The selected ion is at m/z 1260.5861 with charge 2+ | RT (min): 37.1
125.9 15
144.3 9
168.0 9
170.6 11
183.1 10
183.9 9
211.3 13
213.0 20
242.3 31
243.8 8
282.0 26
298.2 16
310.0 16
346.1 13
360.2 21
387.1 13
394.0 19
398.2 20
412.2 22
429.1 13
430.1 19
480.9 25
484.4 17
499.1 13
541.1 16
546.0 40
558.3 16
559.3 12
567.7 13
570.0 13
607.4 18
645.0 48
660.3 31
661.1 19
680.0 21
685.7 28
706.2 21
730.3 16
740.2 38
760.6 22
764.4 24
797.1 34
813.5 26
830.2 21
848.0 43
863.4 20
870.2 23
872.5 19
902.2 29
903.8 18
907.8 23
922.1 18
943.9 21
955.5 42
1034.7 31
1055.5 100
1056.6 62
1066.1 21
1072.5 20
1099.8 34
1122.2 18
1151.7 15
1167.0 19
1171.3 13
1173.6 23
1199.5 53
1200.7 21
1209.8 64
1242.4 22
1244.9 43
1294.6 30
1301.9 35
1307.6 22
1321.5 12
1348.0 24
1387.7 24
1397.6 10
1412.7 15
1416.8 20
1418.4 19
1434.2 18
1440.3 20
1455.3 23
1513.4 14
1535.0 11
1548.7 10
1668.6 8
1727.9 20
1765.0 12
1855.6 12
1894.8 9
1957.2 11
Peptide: LQSTEFSPSGSEAGSPGLQNGEGQR (confidence 90%)
Modifications: none | Molecular formula: C103H162N32O42 | Calculated monoisotopic mass: 2519.1524 Da | Error: +2.1 ppm | Protein's organism: Mus musculus | Neutral mass: 2519.158 Da | Stretches of unproven order: L1-Q2, S3-T4, E5-F6, P8-G10, S11-A13, G14-S15, P16-Q19, G21-E22, G23-R25
Ion assignments:
y3: 360.2
y5: 546.0
y6: 660.3
y10: 1055.5
y12: 1199.5
y18: 1727.9
y19++: 907.8
b2: 242.3
b4: 430.1
b6: 706.2
b10: 1034.7
b13: 1321.5
b4-H2O: 412.2
b5-H2O: 541.1
b8-H2O: 872.5
y10 isotope: 1056.6
y12 isotope: 1200.7

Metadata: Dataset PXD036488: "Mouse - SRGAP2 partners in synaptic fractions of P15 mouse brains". This sample is of Mus musculus origin. Protease for the digest: trypsin. Instrument: Orbitrap Fusion (fragmentation by HCD). Fragments were measured at unit resolution, so match them within 0.5 m/z.